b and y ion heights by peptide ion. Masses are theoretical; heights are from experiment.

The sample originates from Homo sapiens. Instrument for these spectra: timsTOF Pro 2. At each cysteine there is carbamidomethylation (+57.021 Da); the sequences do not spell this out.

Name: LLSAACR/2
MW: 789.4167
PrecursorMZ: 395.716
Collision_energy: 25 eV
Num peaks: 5
227.175 53 b2
406.187 39 y3
477.224 23 y4
564.256 100 y5
677.340 47 y6

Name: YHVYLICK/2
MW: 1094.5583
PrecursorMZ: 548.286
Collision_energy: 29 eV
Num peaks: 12
301.130 100 b2
307.143 48 y2
400.198 89 b3
420.228 33 y3
533.312 28 y4
563.261 52 b4
676.345 57 b5
696.375 47 y5
789.429 34 b6
795.443 77 y6
932.502 47 y7
949.460 10 b7

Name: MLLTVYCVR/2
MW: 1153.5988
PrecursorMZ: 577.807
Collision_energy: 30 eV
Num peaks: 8
245.132 92 b2
358.216 54 b3
434.218 27 y3
597.281 88 y4
696.350 90 y5
797.397 94 y6
910.482 93 y7
1023.566 100 y8

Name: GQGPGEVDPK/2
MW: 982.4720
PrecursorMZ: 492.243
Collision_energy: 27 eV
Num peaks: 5
244.166 100 y2
644.325 76 y6
740.321 62 b8
741.378 79 y7
798.399 48 y8

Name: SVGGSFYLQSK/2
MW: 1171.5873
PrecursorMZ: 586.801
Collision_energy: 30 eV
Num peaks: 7
362.203 25 y3
475.287 24 y4
638.351 21 y5
785.419 35 y6
872.451 6 y7
929.473 9 y8
986.494 100 y9

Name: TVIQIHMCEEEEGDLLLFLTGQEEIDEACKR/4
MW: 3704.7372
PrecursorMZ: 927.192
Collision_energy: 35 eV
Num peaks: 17
621.286 55 b10(2+)
639.293 66 y10(2+)
663.324 45 y5
667.804 87 y11(2+)
685.808 61 b11(2+)
718.328 100 y12(2+)
774.870 67 y13(2+)
778.840 81 b13(2+)
836.353 56 b14(2+)
848.404 53 y14(2+)
892.895 79 b15(2+)
904.946 92 y15(2+)
961.488 40 y16(2+)
1104.054 72 y19(2+)
1136.055 47 b19(2+)
1186.579 87 b20(2+)
1233.097 77 y21(2+)